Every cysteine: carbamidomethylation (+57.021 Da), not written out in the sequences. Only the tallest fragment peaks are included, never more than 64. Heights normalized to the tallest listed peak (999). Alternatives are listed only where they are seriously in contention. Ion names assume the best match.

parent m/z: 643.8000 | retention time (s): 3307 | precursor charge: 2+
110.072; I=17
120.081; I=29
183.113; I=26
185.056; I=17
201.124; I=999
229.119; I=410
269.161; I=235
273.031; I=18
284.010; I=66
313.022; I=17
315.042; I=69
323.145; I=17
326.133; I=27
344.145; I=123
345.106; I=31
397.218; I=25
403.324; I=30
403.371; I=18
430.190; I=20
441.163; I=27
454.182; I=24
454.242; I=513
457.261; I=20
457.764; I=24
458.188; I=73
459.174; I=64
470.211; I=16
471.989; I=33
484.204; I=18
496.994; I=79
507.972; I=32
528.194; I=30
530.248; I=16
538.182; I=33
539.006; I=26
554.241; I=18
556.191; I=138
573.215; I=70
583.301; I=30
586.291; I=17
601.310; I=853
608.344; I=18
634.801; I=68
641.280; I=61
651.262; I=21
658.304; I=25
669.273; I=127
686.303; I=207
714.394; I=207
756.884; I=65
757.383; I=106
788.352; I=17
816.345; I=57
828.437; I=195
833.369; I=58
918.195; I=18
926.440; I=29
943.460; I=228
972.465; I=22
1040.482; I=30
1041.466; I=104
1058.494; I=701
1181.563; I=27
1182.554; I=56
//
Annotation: 110.072 [imm H], 120.081 [imm F], 201.124 [a_2], 229.119 [b_2], 269.161 [y_2], 323.145 [internal GQH], 326.133 [b_3-H2O], 344.145 [b_3], 345.106 [internal DDN], 397.218 [y_3], 441.163 [b_4-H2O], 454.242 [y_4], 458.188 [internal LDDN], 459.174 [b_4], 556.191 [b_5-NH3], 573.215 [b_5], 586.291 [y_10(2+)], 601.310 [y_5], 634.801 [parent-H2O(2+)], 658.304 [a_6], 669.273 [b_6-NH3], 686.303 [b_6], 714.394 [y_6], 816.345 [b_7-NH3], 828.437 [y_7], 833.369 [b_7], 926.440 [y_8-NH3], 943.460 [y_8], 1040.482 [y_9-H2O], 1041.466 [y_9-NH3], 1058.494 [y_9]
Top hit: DLDDNLFGQHL, probability 0.90
PTMs: none
Theoretical neutral mass: 1285.5939 Da
Mass error: -6.5 ppm
Bond coverage: 9 of 10
Source protein: Torsin-1A (TOR1A, O14656)
Location: 64-74
Neutral mass: 1285.585 Da

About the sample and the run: The sample is from Homo sapiens. Spectra were acquired by HCD fragmentation.